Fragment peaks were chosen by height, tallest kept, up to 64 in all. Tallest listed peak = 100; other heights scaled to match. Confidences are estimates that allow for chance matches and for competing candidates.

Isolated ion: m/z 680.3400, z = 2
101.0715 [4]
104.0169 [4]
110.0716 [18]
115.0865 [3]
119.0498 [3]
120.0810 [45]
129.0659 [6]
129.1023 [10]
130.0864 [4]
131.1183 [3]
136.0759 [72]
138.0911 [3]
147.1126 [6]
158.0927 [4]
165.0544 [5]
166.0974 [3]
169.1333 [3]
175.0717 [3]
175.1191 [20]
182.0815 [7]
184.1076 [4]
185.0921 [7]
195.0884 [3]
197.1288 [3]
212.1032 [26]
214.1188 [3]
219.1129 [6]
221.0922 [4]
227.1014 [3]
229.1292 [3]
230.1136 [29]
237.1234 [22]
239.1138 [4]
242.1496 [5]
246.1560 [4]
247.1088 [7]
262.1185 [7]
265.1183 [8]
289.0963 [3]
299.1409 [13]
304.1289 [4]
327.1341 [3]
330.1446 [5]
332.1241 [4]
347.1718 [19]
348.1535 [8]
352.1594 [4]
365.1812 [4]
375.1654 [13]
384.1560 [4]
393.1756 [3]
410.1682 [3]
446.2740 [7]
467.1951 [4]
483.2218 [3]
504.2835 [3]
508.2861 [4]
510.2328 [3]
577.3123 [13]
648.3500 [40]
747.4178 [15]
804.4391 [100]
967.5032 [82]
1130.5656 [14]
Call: GATYYGVAMSLAR
P(correct): 99%
PTMs: none
Monoisotopic mass: 1358.6653 Da
Explained intensity: 69%
Bond coverage: 10 of 12
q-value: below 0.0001
Order not shown by the fragments: G1-A2, S10-L11
Annotated peaks: 804.4391 y8, 967.5032 y9, 136.0759 imm. Y, 648.3500 y6, 230.1136 b3, 212.1032 b3-H2O, 237.1234 int(TY-CO), 175.1191 y1, 747.4178 y7, 1130.5656 y10, 577.3123 y5, 375.1654 b4-H2O, 299.1409 int(YY-CO), 265.1183 int(TY), 446.2740 y4, 247.1088 int(TY-H2O), 129.0659 b2, 384.1560 int(YYG), 101.0715 a2, 221.0922 int(YG), 365.1812 a4, 158.0927 y1-NH3, 246.1560 y2, 393.1756 b4, 483.2218 int(YYGV), 229.1292 y2-NH3, 327.1341 int(YY)

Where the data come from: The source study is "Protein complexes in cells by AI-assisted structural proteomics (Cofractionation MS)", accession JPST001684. Derived from Bacillus subtilis subsp. subtilis str. 168. Sample conditions: strain: 168. The peptides result from digestion with trypsin. The spectra were recorded on Q Exactive.